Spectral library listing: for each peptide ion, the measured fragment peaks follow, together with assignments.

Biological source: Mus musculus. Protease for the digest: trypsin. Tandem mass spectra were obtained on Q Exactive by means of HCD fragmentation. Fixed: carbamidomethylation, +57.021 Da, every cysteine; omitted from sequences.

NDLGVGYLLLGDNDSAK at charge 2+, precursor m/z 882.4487
	124.0496 = 6%
	129.1024 = 35% = y1-H2O
	130.0867 = 18% = y1-NH3
	134.9939 = 13%
	136.0759 = 15% = imm(Y)
	138.0552 = 6%
	147.1130 = 32% = y1
	152.9833 = 7%
	155.0824 = 8%
	164.3617 = 7%
	171.1125 = 11% = int. LG
	175.1192 = 8%
	193.0982 = 7%
	201.1245 = 12% = y2-NH3
	213.0878 = 10%
	215.1393 = 8%
	228.1353 = 9%
	229.1055 = 12%
	230.0777 = 45% = b2
	260.1254 = 14%
	326.1755 = 8%
	343.1623 = 37% = b3
	400.1823 = 35% = b4
	451.0670 = 8%
	499.2526 = 7% = b5
	510.7803 = 8%
	534.2539 = 12% = y5
	670.3435 = 9%
	706.2971 = 68% = y7
	819.3860 = 49% = y8
	932.4684 = 43% = y9
	934.3923 = 9%
	1045.5612 = 28% = y10
	1208.6195 = 16% = y11
	1265.6399 = 100% = y12
	1350.6245 = 11%
	1421.7225 = 45% = y14
Confidence: very high, 99%

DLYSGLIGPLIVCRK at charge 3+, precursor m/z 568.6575
	120.0815 = 28%
	129.1028 = 29% = y1-H2O
	130.0869 = 6% = y1-NH3
	134.9937 = 5%
	136.0667 = 5%
	136.0762 = 92% = imm(Y)
	141.1025 = 6%
	147.1131 = 20% = y1
	156.1024 = 4%
	159.0925 = 4%
	171.1136 = 4% = int. GL
	175.1192 = 7%
	183.1130 = 7%
	183.1499 = 33% = int. PL-CO
	185.1288 = 4%
	186.1242 = 6%
	201.1239 = 100% = a2
	210.0269 = 4%
	211.1449 = 21% = int. PL
	223.1071 = 6% = int. YS-CO
	226.1556 = 16%
	227.1037 = 4%
	227.1760 = 4% = int. LI
	229.0669 = 16%
	229.1188 = 20% = b2
	249.1617 = 6%
	251.1045 = 5% = int. YS
	258.1458 = 23% = int. SGL
	282.1817 = 14%
	290.1134 = 4%
	327.2039 = 5%
	342.1299 = 17%
	372.2621 = 21%
	393.2141 = 13%
	421.2083 = 5% = int. LYSG
	427.2150 = 5%
	435.7299 = 7%
	443.2724 = 15% = y7^2+
	455.2118 = 17%
	456.2040 = 5%
	463.2421 = 4% = y3
	471.7829 = 38% = y8^2+
	516.8155 = 5%
	528.3246 = 6% = y9^2+
	540.3019 = 4%
	562.3156 = 18% = y4
	587.3286 = 15%
	613.3754 = 22% = y11^2+
	618.1991 = 4%
	656.8964 = 32% = y12^2+
	675.3972 = 5% = y5
	688.4120 = 5%
	729.4152 = 14% = y13-H2O^2+
	738.4235 = 19% = y13^2+
	870.4535 = 17%
	878.8560 = 4%
	885.5369 = 22% = y7
	892.4857 = 14%
	903.4728 = 6%
	942.5613 = 54% = y8
	963.5176 = 18%
	983.5291 = 8%
	1055.6442 = 22% = y9
	1096.6207 = 5%
Confidence: very high, 99%

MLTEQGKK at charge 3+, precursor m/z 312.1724
	70.0661 = 33%
	72.0818 = 9%
	74.0610 = 34% = y1^2+
	84.0453 = 34% = imm(E-H2O)
	84.0817 = 47% = imm(K-NH3)
	85.0116 = 5%
	86.0973 = 92% = imm(L/I)
	87.0562 = 6%
	96.8972 = 4%
	101.0717 = 10% = imm(Q)
	102.0556 = 8% = imm(E)
	104.0536 = 100% = imm(M)
	110.0720 = 5%
	120.0815 = 12%
	129.1028 = 60% = y1-H2O
	130.0866 = 17% = y1-NH3
	133.0437 = 5%
	136.0760 = 16%
	142.1230 = 8%
	147.1132 = 31% = y1
	159.0768 = 4%
	169.1342 = 6%
	172.1161 = 26%
	186.1244 = 13% = int. GK
	187.1449 = 18% = int. LT-CO
	197.1288 = 7% = int. LT-H2O
	199.0538 = 6%
	199.6240 = 10%
	203.1032 = 24% = int. TE-CO
	204.1349 = 11%
	215.1393 = 12% = int. LT
	216.0811 = 5%
	217.1376 = 48% = a2
	219.1130 = 6%
	222.1360 = 4% = y4-NH3^2+
	226.1191 = 5%
	231.0981 = 11% = int. TE
	244.1658 = 5%
	245.1333 = 6% = b2
	258.1449 = 5%
	286.1646 = 9% = y5-H2O^2+
	290.5001 = 5%
	296.1721 = 16%
	301.1886 = 5%
	302.6598 = 6%
	332.2302 = 13% = y3
	336.6884 = 6% = y6-H2O^2+
	337.1840 = 5% = y6-NH3^2+
	345.6934 = 34% = y6^2+
	373.2032 = 5%
	386.2162 = 9%
	393.2308 = 6% = y7-H2O^2+
	398.2418 = 10%
	402.2362 = 17% = y7^2+
	407.2301 = 4%
	408.2333 = 6%
	436.2313 = 13%
	442.2792 = 7% = y4-H2O
	443.2657 = 12% = y4-NH3
	460.2895 = 18% = y4
	464.2572 = 6%
	571.3220 = 7% = y5-H2O
	589.3331 = 22% = y5
	690.3806 = 20% = y6
Confidence: very high, 98%

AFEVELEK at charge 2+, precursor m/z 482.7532
	68.8925 = 12%
	70.0661 = 2%
	72.0818 = 3% = imm(V)
	82.9330 = 2%
	84.0453 = 5% = imm(E-H2O)
	84.0816 = 23% = imm(K-NH3)
	86.0972 = 31% = imm(L/I)
	88.0399 = 2%
	101.0718 = 5%
	102.0556 = 9% = imm(E)
	110.0718 = 55%
	120.0813 = 80% = imm(F)
	129.1026 = 17% = y1-H2O
	130.0867 = 18% = y1-NH3
	136.0760 = 3%
	147.1131 = 21% = y1
	159.0768 = 11%
	178.1341 = 2%
	183.1126 = 3%
	187.0720 = 4%
	191.1182 = 100% = a2
	199.1809 = 7%
	201.1241 = 2% = int. EV-CO
	211.1087 = 3% = int. EV-H2O
	219.1133 = 27% = b2
	223.1558 = 18%
	227.1764 = 2%
	229.1190 = 4% = int. EV
	233.1656 = 4%
	240.1347 = 4%
	243.1340 = 5% = int. EL
	249.1240 = 7% = int. FE-CO
	251.1507 = 18%
	253.0925 = 3%
	258.1454 = 11% = y2-H2O
	261.1600 = 2%
	276.1557 = 14% = y2
	277.1188 = 7% = int. FE
	277.1555 = 2%
	340.1521 = 3% = int. EVE-H2O
	345.1859 = 3%
	346.2252 = 5%
	348.1558 = 5% = b3
	358.1616 = 7% = int. EVE
	364.2349 = 3%
	380.2249 = 2%
	389.2404 = 14% = y3
	432.7233 = 6%
	439.2186 = 6%
	446.7201 = 13%
	471.2443 = 3% = int. EVEL
	476.2434 = 3%
	500.2702 = 3% = y4-H2O
	503.2617 = 3%
	518.2828 = 11% = y4
	536.3054 = 3%
	540.7529 = 2%
	552.3052 = 4%
	617.3514 = 23% = y5
	642.2859 = 2%
	649.3935 = 3%
	728.3845 = 8% = y6-H2O
	746.3945 = 33% = y6
	755.3744 = 5%
Confidence: very high, 99%